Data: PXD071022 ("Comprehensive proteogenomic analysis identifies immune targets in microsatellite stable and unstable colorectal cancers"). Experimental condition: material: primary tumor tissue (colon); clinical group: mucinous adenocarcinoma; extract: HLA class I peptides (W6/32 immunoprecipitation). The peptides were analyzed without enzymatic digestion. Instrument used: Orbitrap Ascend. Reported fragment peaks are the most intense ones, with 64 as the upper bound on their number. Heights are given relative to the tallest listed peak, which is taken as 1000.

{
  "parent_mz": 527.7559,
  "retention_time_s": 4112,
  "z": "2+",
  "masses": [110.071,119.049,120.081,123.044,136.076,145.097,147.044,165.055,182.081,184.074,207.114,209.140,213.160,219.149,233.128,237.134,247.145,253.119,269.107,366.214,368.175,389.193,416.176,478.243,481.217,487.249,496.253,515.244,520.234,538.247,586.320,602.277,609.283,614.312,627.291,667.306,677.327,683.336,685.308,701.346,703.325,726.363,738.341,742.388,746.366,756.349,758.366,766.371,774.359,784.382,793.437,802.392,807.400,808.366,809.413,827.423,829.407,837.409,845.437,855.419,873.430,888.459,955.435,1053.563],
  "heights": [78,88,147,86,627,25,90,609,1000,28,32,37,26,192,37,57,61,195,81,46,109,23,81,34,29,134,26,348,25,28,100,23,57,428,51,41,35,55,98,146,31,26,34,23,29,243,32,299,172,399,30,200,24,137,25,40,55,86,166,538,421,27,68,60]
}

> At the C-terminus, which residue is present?
Tyrosine, i.e. Y.

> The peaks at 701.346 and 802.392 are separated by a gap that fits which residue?
The difference is 101.046, which corresponds to threonine (T), residue mass 101.048.

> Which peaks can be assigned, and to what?
y1: 182.081
y2: 253.119
y6: 677.327
y7: 808.366
y8: 955.435
b2: 247.145
b4: 515.244
b5: 614.312
b6: 701.346
b7: 802.392
b8: 873.430
b6-H2O: 683.336
b7-H2O: 784.382
b8-H2O: 855.419
a2: 219.149
a4: 487.249
a5: 586.320
a8: 845.437
int. HV-CO: 209.140
int. HV: 237.134
int. MH: 269.107
int. MHV: 368.175
int. FMH: 416.176
Imm-H: 110.071
Imm-F: 120.081
Imm-Y: 136.076

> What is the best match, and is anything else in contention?
VFMHVSTAY, 99%

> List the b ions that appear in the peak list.
b2, b4, b5, b6, b7 and b8.

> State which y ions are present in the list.
y1, y2, y6, y7 and y8.